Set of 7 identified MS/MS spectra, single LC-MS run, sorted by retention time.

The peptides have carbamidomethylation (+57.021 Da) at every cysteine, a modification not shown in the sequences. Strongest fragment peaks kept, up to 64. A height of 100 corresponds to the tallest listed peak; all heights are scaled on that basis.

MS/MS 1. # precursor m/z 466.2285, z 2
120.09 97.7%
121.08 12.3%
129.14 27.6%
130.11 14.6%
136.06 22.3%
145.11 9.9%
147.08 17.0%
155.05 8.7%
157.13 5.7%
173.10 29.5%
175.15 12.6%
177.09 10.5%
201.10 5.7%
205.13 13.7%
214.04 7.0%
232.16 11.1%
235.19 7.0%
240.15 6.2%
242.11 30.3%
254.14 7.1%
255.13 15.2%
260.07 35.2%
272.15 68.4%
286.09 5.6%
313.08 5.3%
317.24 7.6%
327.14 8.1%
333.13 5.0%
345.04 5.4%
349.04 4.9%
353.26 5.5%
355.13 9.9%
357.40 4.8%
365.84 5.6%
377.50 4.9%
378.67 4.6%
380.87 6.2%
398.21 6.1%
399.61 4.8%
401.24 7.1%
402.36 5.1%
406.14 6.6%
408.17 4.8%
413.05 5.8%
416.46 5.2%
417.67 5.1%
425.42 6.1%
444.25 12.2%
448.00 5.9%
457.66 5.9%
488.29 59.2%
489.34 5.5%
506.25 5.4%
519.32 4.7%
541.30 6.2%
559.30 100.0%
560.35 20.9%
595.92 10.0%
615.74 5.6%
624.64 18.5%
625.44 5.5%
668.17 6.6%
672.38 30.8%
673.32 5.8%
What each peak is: 145.11 (a(2)); 155.05 (b(2)-H2O); 157.13 (y(1)-H2O); 173.10 (b(2)); 175.15 (y(1)); 232.16 (a(3)); 242.11 (b(3)-H2O); 254.14 (y(2)-H2O); 255.13 (y(2)-NH3); 260.07 (b(3)); 272.15 (y(2)); 355.13 (b(4)-H2O); 401.24 (y(3)); 444.25 (b(5)); 488.29 (y(4)); 489.34 (y(4) iso1); 541.30 (y(5)-H2O); 559.30 (y(5)); 560.35 (y(5) iso1); 672.38 (y(6)); 673.32 (y(6) iso1)
Ranking: {"DGSLASEPR": "99%"}
PTMs: none
Calculated mass: 930.4407 Da
Intensity explained: 53%
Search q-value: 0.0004
From protein: Cell envelope biogenesis protein TolA (N4G62_17340, A0ABU5LVQ0)
Stretches of unproven order: D1-G2

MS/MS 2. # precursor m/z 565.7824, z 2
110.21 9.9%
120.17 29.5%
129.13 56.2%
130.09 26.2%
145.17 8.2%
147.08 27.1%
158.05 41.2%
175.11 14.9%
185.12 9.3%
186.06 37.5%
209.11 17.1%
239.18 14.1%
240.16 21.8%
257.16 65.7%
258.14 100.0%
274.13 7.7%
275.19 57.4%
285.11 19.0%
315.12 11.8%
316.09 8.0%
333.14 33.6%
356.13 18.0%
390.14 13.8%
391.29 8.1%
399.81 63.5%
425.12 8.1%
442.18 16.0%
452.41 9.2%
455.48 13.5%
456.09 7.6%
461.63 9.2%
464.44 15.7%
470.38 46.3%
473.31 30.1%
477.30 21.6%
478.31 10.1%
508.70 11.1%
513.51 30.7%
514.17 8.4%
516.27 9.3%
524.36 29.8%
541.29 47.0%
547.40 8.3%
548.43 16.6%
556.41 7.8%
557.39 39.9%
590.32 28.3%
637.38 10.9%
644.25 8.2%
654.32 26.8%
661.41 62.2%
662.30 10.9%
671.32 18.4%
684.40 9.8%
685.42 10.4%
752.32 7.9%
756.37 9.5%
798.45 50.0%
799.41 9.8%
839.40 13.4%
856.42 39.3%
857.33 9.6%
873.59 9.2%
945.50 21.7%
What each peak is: 110.21 (Imm-H); 120.17 (Imm-F); 129.13 (y(1)-H2O); 147.08 (y(1)); 158.05 (a(2)); 186.06 (b(2)); 257.16 (y(2)-H2O); 258.14 (y(2)-NH3); 275.19 (y(2)); 315.12 (b(3)-H2O); 333.14 (b(3)); 390.14 (y(3)); 399.81 (y(7)++); 442.18 (a(4)); 470.38 (b(4)); 473.31 (y(8)++); 477.30 (y(4)); 541.29 (b(5)); 590.32 (y(5)); 637.38 (b(6)-NH3); 654.32 (b(6)); 661.41 (y(6)); 662.30 (y(6) iso1); 798.45 (y(7)); 799.41 (y(7) iso1); 839.40 (b(8)-NH3); 856.42 (b(8)); 857.33 (b(8) iso1); 945.50 (y(8))
Ranking: {"NAFHALSDQK": "99%"}
PTMs: none
Calculated mass: 1129.5516 Da
Intensity explained: 67%
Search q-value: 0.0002
Stretches of unproven order: N1-A2

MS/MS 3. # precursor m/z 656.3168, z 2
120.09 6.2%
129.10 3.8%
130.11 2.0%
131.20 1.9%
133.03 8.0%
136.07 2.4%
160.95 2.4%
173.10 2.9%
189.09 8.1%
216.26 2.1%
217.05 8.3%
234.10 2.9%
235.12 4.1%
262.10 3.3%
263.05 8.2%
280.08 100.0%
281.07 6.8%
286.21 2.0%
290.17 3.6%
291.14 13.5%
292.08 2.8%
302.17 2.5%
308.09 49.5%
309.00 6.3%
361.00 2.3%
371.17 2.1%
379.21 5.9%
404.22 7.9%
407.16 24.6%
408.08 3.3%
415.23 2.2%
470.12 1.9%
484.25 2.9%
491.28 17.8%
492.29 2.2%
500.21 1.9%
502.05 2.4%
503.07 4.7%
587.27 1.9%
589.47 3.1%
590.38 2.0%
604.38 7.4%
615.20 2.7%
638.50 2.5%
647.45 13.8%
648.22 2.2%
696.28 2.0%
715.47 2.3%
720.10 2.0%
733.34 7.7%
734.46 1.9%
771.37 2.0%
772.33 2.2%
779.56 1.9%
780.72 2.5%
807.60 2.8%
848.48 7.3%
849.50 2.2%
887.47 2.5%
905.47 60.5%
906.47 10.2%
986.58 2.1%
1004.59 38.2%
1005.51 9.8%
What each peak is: 120.09 (Imm-F); 129.10 (y(1)-H2O); 133.03 (a(1)); 217.05 (y(2)-NH3); 234.10 (y(2)); 280.08 (a(2)); 290.17 (b(2)-H2O); 291.14 (y(3)); 308.09 (b(2)); 379.21 (a(3)); 404.22 (y(4)); 407.16 (b(3)); 408.08 (b(3) iso1); 491.28 (y(5)); 492.29 (y(5) iso1); 604.38 (y(6)); 647.45 (p-H2O++); 715.47 (y(7)-H2O); 733.34 (y(7)); 734.46 (y(7) iso1); 848.48 (y(8)); 849.50 (y(8) iso1); 887.47 (y(9)-H2O); 905.47 (y(9)); 906.47 (y(9) iso1); 986.58 (y(10)-H2O); 1004.59 (y(10)); 1005.51 (y(10) iso1)
Ranking: {"CFVGDEISLGSK": "99%"}
PTMs: only the fixed ones
Calculated mass: 1310.6177 Da
Intensity explained: 80%
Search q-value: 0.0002
From protein: 30S ribosomal protein S4 (rpsD, A0ABU5LT24)
Stretches of unproven order: C1-F2, S11-K12

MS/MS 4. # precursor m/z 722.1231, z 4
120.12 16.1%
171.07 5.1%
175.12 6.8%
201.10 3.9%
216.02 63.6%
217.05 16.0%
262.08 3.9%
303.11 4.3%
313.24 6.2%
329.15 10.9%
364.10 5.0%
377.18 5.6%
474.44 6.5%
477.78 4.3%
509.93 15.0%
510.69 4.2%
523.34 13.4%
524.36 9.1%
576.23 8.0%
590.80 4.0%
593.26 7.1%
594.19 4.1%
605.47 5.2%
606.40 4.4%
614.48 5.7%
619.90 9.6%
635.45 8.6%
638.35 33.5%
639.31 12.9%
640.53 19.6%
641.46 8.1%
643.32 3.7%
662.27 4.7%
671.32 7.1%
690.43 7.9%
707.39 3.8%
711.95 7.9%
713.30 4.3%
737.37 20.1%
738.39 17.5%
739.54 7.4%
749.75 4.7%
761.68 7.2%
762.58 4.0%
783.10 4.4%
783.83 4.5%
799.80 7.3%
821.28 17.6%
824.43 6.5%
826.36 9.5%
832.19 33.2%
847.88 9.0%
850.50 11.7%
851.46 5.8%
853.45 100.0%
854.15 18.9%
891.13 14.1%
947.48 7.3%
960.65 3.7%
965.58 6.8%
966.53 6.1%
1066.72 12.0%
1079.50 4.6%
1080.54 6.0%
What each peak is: 175.12 (y(1)); 216.02 (b(2)); 329.15 (b(3)); 474.44 (y(8)++); 509.93 (y(9)++); 523.34 (b(5)-NH3); 605.47 (b(11)++); 713.30 (b(13)++); 737.37 (b(7)-NH3); 850.50 (y(7)); 853.45 (y(23)+++); 891.13 (y(24)+++); 947.48 (y(8)); 960.65 (y(17)++); 1066.72 (y(19)++)
Ranking: {"TNIPNTLPDSRDTTILDAPDKM[Oxidation]VSVR": "99%"}
PTMs: oxidation on M22
Calculated mass: 2884.4600 Da
Intensity explained: 41%
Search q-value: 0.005
Stretches of unproven order: T1-N2, P4-L7, P8-D9, S10-R11, D12-T13, T14-D17, D20-V25

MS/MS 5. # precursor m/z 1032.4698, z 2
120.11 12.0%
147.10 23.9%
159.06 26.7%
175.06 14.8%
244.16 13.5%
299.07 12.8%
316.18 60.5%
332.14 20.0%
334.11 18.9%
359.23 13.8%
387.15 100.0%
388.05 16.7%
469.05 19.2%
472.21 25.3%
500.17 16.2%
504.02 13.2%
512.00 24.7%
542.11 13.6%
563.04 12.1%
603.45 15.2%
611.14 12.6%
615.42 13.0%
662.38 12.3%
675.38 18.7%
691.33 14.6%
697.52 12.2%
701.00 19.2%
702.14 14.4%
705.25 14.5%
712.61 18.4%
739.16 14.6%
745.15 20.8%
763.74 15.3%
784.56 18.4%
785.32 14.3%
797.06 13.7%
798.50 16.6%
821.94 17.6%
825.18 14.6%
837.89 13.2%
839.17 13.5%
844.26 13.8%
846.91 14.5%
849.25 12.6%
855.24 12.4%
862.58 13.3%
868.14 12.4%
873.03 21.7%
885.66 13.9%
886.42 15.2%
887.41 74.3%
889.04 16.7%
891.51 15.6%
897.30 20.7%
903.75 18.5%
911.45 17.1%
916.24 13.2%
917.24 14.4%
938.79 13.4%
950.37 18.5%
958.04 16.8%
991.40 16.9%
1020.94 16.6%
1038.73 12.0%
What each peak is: 120.11 (Imm-F); 175.06 (y(1)); 316.18 (b(2)); 359.23 (a(3)); 387.15 (b(3)); 388.05 (b(3) iso1); 472.21 (a(4)); 500.17 (b(4)); 675.38 (y(7)); 887.41 (y(9))
Ranking: {"WEAIFVDDNSPDGTAEAAR": "90%"}
PTMs: none
Calculated mass: 2062.9232 Da
Intensity explained: 29%
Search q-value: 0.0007
From protein: Dolichol monophosphate mannose synthase (NS258_07105, A0A147JAD4)
Stretches of unproven order: W1-E2, F5-S10, P11-D12, G13-A18

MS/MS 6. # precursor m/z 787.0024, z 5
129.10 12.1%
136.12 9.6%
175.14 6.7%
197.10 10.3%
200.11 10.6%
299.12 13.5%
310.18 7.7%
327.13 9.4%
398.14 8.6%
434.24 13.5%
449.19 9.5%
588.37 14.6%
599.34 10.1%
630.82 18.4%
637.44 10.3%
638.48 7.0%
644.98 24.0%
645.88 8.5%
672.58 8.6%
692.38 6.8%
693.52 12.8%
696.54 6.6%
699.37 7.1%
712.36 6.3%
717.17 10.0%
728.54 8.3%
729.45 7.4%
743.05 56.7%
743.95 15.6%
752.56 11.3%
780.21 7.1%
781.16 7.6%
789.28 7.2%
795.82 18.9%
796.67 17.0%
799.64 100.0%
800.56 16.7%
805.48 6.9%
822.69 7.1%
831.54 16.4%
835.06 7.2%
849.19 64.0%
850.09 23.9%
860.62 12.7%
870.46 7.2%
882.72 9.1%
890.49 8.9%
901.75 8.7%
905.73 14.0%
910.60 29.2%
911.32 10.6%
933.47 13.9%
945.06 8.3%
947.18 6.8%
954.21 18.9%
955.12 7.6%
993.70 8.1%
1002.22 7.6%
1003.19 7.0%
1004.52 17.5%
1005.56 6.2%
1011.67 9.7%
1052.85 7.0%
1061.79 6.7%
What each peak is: 136.12 (Imm-Y); 175.14 (y(1)); 299.12 (a(2)); 327.13 (b(2)); 398.14 (b(3) or b(7)++); 449.19 (y(3)); 588.37 (b(11)++); 644.98 (b(12)++); 692.38 (y(5)); 693.52 (b(13)++); 717.17 (y(13)++); 743.05 (b(14)++); 752.56 (y(14)++); 799.64 (b(15)++); 805.48 (y(6)); 831.54 (y(16)++); 849.19 (b(16)++); 905.73 (b(17)++); 910.60 (b(8) or y(18)++); 933.47 (y(8)); 954.21 (y(19)++); 1004.52 (y(9)); 1005.56 (y(9) iso1); 1061.79 (y(21)++)
Ranking: {"YYAKPGDDAHGLPVIVLTNSGTASASEIVAGALQDHHR": "99%"}
PTMs: none
Calculated mass: 3929.9660 Da
Intensity explained: 55%
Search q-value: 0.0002
Stretches of unproven order: A3-G11, T18-N19, S20-T22, A23-S24, S26-V29, G31-A32, Q34-D35

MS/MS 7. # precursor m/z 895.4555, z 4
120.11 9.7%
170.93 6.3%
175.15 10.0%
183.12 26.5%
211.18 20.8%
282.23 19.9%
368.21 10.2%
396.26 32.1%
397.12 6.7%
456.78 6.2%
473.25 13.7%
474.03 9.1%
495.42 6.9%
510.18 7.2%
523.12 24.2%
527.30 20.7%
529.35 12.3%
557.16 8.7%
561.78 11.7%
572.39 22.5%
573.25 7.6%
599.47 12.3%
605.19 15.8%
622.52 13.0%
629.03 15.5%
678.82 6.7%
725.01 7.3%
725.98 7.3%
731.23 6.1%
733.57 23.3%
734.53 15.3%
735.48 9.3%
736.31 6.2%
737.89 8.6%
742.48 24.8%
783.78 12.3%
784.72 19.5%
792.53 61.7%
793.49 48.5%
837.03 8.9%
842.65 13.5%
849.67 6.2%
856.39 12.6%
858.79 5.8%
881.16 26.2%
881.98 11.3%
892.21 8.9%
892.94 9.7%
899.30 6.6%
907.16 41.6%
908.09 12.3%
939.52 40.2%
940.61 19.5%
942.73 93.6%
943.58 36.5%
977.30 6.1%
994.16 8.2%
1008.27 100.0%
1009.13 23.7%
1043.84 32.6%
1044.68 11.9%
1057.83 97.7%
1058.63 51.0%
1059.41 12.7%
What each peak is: 120.11 (Imm-F); 175.15 (y(1)); 368.21 (y(6)++); 473.25 (y(4)); 572.39 (y(5)); 573.25 (y(5) iso1); 605.19 (b(17)+++); 733.57 (y(13)++ or b(14)-H2O++); 737.89 (b(21)+++); 742.48 (b(14)++); 792.53 (y(7)); 842.65 (b(16)++); 856.39 (b(8)); 907.16 (b(17)++); 939.52 (y(8)); 940.61 (y(8) iso1); 942.73 (b(18)++); 1008.27 (b(19)++); 1057.83 (b(20)++)
Ranking: {"RGQIQGTDTRGNAQTVEAMVPLANMFGYVNALR": "99%"}
PTMs: none
Calculated mass: 3577.7882 Da
Intensity explained: 48%
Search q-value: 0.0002
From protein: Elongation factor G (fusA, A0A147J999)
Stretches of unproven order: R1-D8, T9-Q14, T15-V16, L22-M25, N30-L32

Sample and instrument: Species in the dataset: Rhizobium sp. Leaf68 and Sphingomonas sp. Leaf257. Cell pellets lysed in urea with sonication, reduced, alkylated, trypsin digested, C18 desalted; analysed by nanoUPLC on Orbitrap Fusion Tribrid, 3% ACN/0.1% FA resolubilization. enzyme=trypsin. Acquired on Orbitrap Fusion with HCD. Fragment tolerance: 0.5 m/z.